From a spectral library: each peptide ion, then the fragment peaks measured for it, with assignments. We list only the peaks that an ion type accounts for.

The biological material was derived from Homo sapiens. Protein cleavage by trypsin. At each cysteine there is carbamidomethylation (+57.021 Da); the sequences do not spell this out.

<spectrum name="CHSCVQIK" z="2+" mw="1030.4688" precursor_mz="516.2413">
<mz_values>298.10 388.26 427.72 475.20 487.32 507.23 507.73 545.16 644.23 734.38 754.28 755.27 772.28</mz_values>
<intensity_values>1.000 0.727 0.391 0.325 0.238 0.229 0.251 0.257 0.609 0.850 0.399 0.798 0.454</intensity_values>
<label>"b2" "y3" "y7-NH3²⁺" "internal SCVQ" "y4" "parent-H2O²⁺" "parent-NH3²⁺" "b4" "b5" "y6" "b6-H2O" "b6-NH3" "b6"</label>
</spectrum>
Estimated confidence: 90%

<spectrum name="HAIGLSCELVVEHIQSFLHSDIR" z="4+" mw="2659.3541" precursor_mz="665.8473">
<mz_values>288.20 290.17 379.21 472.25 490.26 492.29 579.32 609.31 627.32 661.60 676.85 721.34 740.42 850.37 868.40 878.45 896.99 981.48 1041.51 1080.56 1102.56 1215.65 1580.79 1679.87 1773.93 1902.97</mz_values>
<intensity_values>0.447 0.134 0.423 0.108 0.374 0.503 0.599 0.156 1.000 0.215 0.291 0.197 0.137 0.126 0.708 0.108 0.111 0.584 0.147 0.103 0.296 0.296 0.291 0.431 0.139 0.224</intensity_values>
<label>"y2" "b6²⁺" "b4" "y4-H2O" "y4" "b5" "b6" "y5-H2O" "y5" "parent-NH3⁴⁺" "y11²⁺" "b7-H2O" "y6" "b8-H2O" "b8" "b16-H2O²⁺" "y15²⁺" "b9" "y17²⁺" "b10" "y9" "y10" "y13" "y14" "b16" "b17-H2O"</label>
</spectrum>
Estimated confidence: 99%